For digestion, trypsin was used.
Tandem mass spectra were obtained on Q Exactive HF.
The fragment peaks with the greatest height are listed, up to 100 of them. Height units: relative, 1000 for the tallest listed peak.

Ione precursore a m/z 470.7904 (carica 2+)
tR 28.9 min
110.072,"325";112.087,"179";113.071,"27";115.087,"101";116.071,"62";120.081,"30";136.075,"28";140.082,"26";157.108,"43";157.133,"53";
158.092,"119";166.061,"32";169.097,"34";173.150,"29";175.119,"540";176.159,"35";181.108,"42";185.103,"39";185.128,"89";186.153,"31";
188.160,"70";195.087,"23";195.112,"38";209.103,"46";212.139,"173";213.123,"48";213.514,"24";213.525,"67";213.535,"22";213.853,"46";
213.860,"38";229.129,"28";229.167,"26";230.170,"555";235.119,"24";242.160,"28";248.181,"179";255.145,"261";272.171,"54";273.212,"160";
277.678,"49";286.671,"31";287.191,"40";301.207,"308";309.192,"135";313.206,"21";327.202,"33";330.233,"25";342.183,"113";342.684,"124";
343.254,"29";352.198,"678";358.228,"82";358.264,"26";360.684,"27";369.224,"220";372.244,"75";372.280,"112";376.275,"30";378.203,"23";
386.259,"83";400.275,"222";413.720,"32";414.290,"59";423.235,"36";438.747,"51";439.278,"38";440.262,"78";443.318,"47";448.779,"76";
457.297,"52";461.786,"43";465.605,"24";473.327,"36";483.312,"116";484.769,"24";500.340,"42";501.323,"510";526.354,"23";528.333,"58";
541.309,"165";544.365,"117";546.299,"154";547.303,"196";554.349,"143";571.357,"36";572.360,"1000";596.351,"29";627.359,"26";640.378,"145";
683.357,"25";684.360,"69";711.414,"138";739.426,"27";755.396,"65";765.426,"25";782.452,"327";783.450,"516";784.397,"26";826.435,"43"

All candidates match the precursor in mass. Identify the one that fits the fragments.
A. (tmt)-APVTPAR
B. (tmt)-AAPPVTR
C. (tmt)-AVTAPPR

(C)
Matched b and y ion counts: 4 for A, 4 for B and 10 for C.

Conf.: 99%
Assignments: immonium R-NH3 at 112.087, y1-H2O at 157.108, y1-NH3 at 158.092, AP internal at 169.097, y1 at 175.119, PP internal at 195.112, intact tag at 230.170, y2-NH3 at 255.145, y2 at 272.171, a1 at 273.212, b1 at 301.207, y3-NH3 at 352.198, y3 at 369.224, a2 at 372.280, b2 at 400.275, y4-NH3 at 423.235, y4 at 440.262, precursor-H2O(2+) at 461.786, a3 at 473.327, b3-H2O at 483.312, b3 at 501.323, y5 at 541.309, a4 at 544.365, b4-H2O at 554.349, b4 at 572.360, y6 at 640.378